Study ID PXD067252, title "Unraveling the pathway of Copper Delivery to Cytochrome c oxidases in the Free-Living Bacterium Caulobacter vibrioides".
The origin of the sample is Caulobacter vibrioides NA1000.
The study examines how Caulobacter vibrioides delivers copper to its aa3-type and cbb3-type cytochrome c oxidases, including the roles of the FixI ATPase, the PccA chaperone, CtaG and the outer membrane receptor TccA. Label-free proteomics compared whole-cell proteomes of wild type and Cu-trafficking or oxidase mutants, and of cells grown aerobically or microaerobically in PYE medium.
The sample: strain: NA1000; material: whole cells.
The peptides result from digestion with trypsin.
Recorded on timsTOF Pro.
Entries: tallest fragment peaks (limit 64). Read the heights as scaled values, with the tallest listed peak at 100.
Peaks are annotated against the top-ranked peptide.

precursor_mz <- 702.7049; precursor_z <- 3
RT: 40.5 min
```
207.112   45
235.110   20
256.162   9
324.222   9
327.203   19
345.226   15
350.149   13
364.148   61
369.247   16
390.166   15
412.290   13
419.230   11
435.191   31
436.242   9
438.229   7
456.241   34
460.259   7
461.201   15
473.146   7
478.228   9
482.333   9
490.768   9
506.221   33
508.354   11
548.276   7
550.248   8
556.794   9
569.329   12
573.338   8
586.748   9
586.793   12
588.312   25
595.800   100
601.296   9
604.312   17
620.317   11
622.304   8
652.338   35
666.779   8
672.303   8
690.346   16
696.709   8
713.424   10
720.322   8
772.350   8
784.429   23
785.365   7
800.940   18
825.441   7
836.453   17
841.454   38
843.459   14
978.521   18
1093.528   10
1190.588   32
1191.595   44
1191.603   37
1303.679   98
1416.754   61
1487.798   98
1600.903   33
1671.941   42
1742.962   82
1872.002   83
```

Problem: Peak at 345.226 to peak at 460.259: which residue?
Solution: A residue mass of 115.027, that of aspartate (D), matches the observed gap of 115.033.

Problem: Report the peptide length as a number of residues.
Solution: The peptide is 21 residues long.

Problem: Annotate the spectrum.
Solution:
207.112: a2
235.110: b2
327.203: int AALA
345.226: y3
350.149: int PDH
364.148: b3
369.247: int ALAL
435.191: b4
460.259: y4
478.228: a5
506.221: b5
586.793: y12-H2O++
588.312: y6
595.800: y12++
601.296: b6-H2O
652.338: y13++
690.346: b7
696.709: prec-H2O+++
784.429: y8
800.940: y16++
836.453: y17++
841.454: y9
978.521: y10
1093.528: y11
1190.588: y12
1191.595: y12 iso1
1303.679: y13
1416.754: y14
1487.798: y15
1600.903: y16
1671.941: y17
1742.962: y18
1872.002: y19

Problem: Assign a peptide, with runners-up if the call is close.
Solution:
  AYEAALALLPDHGPVAGDLGR (prob. 99%)

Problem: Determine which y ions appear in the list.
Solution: y3, y4, y6, y8, y9, y10, y11, y12, y13, y14, y15, y16, y17, y18 and y19.

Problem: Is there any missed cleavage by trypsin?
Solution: Zero missed sites.

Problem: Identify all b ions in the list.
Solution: b2, b3, b4, b5 and b7.